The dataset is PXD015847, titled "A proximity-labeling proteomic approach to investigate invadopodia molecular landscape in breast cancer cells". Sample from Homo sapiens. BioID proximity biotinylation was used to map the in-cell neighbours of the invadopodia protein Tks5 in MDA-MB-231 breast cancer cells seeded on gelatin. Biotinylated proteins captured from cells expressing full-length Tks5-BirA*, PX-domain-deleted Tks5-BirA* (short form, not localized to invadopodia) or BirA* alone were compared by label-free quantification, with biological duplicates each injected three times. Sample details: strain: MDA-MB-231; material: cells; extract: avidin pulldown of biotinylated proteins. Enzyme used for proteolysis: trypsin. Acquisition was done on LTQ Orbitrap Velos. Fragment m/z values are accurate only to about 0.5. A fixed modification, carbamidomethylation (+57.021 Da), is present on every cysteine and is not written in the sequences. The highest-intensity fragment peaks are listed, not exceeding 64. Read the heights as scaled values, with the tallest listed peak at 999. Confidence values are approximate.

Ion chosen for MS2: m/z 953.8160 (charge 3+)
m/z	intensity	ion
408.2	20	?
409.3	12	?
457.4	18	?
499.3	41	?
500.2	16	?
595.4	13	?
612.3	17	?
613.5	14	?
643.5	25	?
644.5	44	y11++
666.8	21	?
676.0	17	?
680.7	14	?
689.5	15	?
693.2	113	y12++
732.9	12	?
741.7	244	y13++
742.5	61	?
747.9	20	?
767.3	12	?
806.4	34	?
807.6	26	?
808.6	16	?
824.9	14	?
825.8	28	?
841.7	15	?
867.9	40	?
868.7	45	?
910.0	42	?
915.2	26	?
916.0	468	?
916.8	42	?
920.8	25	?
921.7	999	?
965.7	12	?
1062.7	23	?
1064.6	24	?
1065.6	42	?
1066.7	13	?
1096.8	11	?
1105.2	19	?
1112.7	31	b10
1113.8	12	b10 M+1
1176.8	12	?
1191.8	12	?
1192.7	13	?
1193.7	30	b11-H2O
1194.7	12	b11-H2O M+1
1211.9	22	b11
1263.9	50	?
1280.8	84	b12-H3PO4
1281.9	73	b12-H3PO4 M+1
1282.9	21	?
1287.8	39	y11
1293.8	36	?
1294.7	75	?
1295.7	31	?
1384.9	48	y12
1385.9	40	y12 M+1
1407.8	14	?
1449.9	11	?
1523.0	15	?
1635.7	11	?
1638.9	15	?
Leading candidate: QVAVRPQSVFVS[+79.9663]PPPKDNNLSCALR
ID confidence: high
Molecular formula: C121H200N37O39PS; Error: -0.0 ppm; Matched intensity: 23%; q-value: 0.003; Taxon: Homo sapiens; Neutral mass: 2858.426 Da